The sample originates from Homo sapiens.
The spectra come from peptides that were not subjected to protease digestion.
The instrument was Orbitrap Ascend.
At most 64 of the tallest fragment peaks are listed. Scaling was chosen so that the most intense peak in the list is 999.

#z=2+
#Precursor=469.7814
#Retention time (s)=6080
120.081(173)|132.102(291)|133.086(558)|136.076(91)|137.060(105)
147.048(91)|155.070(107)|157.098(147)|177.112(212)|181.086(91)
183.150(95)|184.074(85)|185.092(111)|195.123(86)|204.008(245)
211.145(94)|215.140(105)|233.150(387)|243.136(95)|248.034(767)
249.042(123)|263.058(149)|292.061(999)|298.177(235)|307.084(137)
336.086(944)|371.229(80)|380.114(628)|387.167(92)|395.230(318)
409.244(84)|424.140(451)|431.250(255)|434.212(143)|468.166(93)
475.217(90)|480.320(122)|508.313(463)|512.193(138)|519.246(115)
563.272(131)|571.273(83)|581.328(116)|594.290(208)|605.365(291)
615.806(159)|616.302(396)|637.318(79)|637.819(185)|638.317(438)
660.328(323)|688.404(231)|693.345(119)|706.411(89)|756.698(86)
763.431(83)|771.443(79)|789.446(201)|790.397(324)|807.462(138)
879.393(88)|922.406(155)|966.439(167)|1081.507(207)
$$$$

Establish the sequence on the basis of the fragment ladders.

Converting the precursor at m/z 469.7814 (2+) to neutral mass gives 937.548 Da.

y series from the C-terminal end, starting value H2O + H+ (19.018):
y1 132.102: +113.084 = L/I
y2 233.150: +101.048 = T
y4 431.250: +198.100 = tentatively P + T, order unknown
Difference between MH+ and the last y ion: 507.31 = a gap, left open

b ladder as read from the N-terminus, with a proton (1.007) as the base:
b2 185.092: +184.085 = tentatively P + S, order unknown
b3 298.177: +113.085 = L/I
b4 395.230: +97.053 = P
b5 508.313: +113.083 = L/I
b6 605.365: +97.052 = P
b7 706.411: +101.046 = T
b8 807.462: +101.051 = T
Remainder from the last b ion to MH+ minus water: 113.08 = L/I

Reading, N- to C-terminus: <gap 184.085>LPLPTTL (unresolved stretches are given as masses). L stands for leucine or isoleucine, which have the same mass.

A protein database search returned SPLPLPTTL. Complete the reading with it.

184.085 Da is SP, whose residues add up to 184.085.
The peptide's calculated mass is 937.548 Da.

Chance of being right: 99%
Peak identities: 132.102 y1 | 157.098 a2 | 185.092 b2 | 215.140 y2-H2O | 233.150 y2 | 298.177 b3 | 395.230 b4 | 409.244 int(PLPT) | 431.250 y4 | 480.320 a5 | 508.313 b5 | 605.365 b6 | 688.404 b7-H2O | 706.411 b7 | 789.446 b8-H2O | 807.462 b8